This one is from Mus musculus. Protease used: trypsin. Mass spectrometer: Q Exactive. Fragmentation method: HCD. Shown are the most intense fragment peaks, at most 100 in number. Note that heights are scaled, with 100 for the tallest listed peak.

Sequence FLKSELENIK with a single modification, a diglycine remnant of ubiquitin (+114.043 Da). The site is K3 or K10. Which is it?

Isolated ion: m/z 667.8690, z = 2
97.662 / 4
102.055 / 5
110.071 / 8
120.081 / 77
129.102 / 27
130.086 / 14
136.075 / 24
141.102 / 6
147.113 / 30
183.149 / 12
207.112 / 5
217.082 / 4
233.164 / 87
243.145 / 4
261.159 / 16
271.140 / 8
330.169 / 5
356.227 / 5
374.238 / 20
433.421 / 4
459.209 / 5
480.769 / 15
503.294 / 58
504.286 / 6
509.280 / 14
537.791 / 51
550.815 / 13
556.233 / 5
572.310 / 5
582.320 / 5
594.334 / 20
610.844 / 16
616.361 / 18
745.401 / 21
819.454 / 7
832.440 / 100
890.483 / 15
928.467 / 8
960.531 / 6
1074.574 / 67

ion(s): y1 at 147.113, b3 at 503.294 and y6 at 745.401 | fits: K3 | does not fit: K10. The answer is K3, corresponding to FLK(gg)SELENIK.

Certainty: 99%
Peak labels:
  102.055 imm. E
  120.081 imm. F
  129.102 y1-H2O
  130.086 y1-NH3
  147.113 y1
  217.082 internal SE
  233.164 a2
  243.145 b2-H2O
  261.159 b2
  356.227 y3-H2O
  374.238 y3
  459.209 internal SELE
  503.294 b3
  537.791 y8(2+)
  572.310 b4-H2O
  594.334 y9(2+)
  616.361 y5
  745.401 y6
  1074.574 y8